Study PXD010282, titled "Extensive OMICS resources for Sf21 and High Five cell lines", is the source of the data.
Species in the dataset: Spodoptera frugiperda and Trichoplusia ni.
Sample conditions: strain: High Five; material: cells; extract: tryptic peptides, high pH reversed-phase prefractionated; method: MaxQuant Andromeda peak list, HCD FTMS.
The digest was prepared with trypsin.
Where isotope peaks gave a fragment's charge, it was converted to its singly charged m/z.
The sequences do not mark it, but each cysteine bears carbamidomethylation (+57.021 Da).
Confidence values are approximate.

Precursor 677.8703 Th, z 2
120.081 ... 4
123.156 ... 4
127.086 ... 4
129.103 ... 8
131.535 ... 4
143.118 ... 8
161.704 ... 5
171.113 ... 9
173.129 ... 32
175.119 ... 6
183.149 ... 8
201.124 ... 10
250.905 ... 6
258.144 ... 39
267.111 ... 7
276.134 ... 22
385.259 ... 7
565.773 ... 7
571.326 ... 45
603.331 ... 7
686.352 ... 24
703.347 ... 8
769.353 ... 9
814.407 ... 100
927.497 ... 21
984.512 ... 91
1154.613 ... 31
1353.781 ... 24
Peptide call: SIGLGLGAN[+0.9840]GEPLR (near certain, 99%)
PTMs: deamidation on N9 | Molecular formula: C58H99N17O20 | Cleavages seen: 9 of 13 | Observed mass: 1353.726 Da
Assigned peaks: 814.407 [y8]; 984.512 [y10]; 571.326 [y5]; 258.144 [b3]; 173.129 [a2]; 1154.613 [y12]; 686.352 [y6]; 927.497 [y9]; 201.124 [b2]; 171.113 [IG internal]; 143.118 [IG-CO internal]; 385.259 [y3]; 175.119 [y1]